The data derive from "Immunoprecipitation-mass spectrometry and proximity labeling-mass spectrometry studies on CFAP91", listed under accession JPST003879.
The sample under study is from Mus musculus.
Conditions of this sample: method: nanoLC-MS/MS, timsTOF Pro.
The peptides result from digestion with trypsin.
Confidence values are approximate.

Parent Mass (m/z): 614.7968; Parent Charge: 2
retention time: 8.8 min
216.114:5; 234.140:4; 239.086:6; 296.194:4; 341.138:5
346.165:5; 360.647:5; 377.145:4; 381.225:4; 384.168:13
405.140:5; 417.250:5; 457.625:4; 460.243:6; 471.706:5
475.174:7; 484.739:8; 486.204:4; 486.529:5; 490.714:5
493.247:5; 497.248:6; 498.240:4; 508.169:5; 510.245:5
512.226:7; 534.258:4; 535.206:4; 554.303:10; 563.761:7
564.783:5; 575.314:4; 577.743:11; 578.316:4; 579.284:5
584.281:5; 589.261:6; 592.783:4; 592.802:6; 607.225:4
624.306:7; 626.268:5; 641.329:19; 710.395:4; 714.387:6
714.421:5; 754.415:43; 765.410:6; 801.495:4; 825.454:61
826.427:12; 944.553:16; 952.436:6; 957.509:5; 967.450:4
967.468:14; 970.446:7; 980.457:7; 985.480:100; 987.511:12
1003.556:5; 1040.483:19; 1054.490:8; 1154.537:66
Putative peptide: [Carbamidomethyl]-WC[Carbamidomethyl]ALSHLER (good)
Chemical formula: C53H81N17O15S | Monoisotopic mass: 1227.5819 Da | Precursor mass error: -2.3 ppm | Intensity explained: 44% | Backbone bonds with an ion: 7 of 8 | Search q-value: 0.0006 | Measured neutral mass: 1227.579 Da
Ion assignments:
216.114:5 <a1>; 234.140:4 <n/a>; 239.086:6 <n/a>; 296.194:4 <n/a>; 341.138:5 <n/a>
346.165:5 <n/a>; 360.647:5 <n/a>; 377.145:4 <n/a>; 381.225:4 <n/a>; 384.168:13 <n/a>
405.140:5 <n/a>; 417.250:5 <y3>; 457.625:4 <n/a>; 460.243:6 <n/a>; 471.706:5 <n/a>
475.174:7 <b3>; 484.739:8 <y8-NH3^2>; 486.204:4 <n/a>; 486.529:5 <n/a>; 490.714:5 <n/a>
493.247:5 <y8^2>; 497.248:6 <n/a>; 498.240:4 <n/a>; 508.169:5 <n/a>; 510.245:5 <n/a>
512.226:7 <n/a>; 534.258:4 <n/a>; 535.206:4 <n/a>; 554.303:10 <y4>; 563.761:7 <n/a>
564.783:5 <n/a>; 575.314:4 <n/a>; 577.743:11 <n/a>; 578.316:4 <n/a>; 579.284:5 <n/a>
584.281:5 <n/a>; 589.261:6 <n/a>; 592.783:4 <n/a>; 592.802:6 <n/a>; 607.225:4 <n/a>
624.306:7 <y5-NH3>; 626.268:5 <n/a>; 641.329:19 <y5>; 710.395:4 <n/a>; 714.387:6 <n/a>
714.421:5 <n/a>; 754.415:43 <y6>; 765.410:6 <n/a>; 801.495:4 <n/a>; 825.454:61 <y7>
826.427:12 <n/a>; 944.553:16 <n/a>; 952.436:6 <n/a>; 957.509:5 <n/a>; 967.450:4 <n/a>
967.468:14 <y8-H2O>; 970.446:7 <n/a>; 980.457:7 <n/a>; 985.480:100 <y8>; 987.511:12 <n/a>
1003.556:5 <n/a>; 1040.483:19 <n/a>; 1054.490:8 <b8>; 1154.537:66 <n/a>